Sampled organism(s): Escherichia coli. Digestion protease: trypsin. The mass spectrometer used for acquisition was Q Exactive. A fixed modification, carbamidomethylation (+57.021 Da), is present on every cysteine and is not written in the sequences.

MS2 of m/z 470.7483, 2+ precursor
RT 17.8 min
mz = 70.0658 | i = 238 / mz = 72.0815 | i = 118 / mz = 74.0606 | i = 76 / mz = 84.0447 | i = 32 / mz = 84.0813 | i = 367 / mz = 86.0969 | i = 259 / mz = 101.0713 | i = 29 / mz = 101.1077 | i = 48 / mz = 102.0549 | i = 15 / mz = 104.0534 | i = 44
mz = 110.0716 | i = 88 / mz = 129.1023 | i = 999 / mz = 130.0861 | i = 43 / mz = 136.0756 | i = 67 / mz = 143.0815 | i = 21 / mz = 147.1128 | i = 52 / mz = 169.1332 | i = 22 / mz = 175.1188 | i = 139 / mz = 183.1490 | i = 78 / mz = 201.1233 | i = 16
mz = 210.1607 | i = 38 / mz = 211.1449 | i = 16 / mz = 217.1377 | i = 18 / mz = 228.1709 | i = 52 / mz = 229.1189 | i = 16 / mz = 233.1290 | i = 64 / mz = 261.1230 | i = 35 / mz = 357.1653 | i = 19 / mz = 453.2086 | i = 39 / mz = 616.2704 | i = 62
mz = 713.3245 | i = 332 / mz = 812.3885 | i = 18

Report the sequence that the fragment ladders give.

The precursor at m/z 470.7483 with charge 2+ has a neutral mass of 939.482 Da.

y ladder, starting at 19.018 for water plus a proton, read from the C-terminus:
y1 175.1188: +156.1010 = R
y3 453.2086: +278.0898 = tentatively D + Y, or F + M, or M + M(+15.99), order unknown
y4 616.2704: +163.0618 = Y
y5 713.3245: +97.0541 = P
y6 812.3885: +99.0640 = V
From the last y ion up to MH+: 128.10 = K

The steps fix KVPY{278.0898}R, where a mass stands for residues that they leave open.

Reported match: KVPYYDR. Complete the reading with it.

The gap of 278.0898 is YD, calculated 278.090.
Total: 939.481 Da calculated, 939.482 Da from the precursor.

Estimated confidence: high, 99%
Assigned peaks:
| m/z | ion |
|---|---|
| 175.1188 | y1 +R |
| 453.2086 | y3 +YD |
| 616.2704 | y4 +Y |
| 713.3245 | y5 +P |
| 357.1653 | y5++ |
| 812.3885 | y6 +V |
| 228.1709 | b2 +KV |
| 210.1607 | b2-H2O |
| 211.1449 | b2-NH3 |
| 101.1077 | a1 |
| 70.0658 | imm. P |
| 72.0815 | imm. V |
| 84.0813 | imm. K-NH3 |
| 136.0756 | imm. Y |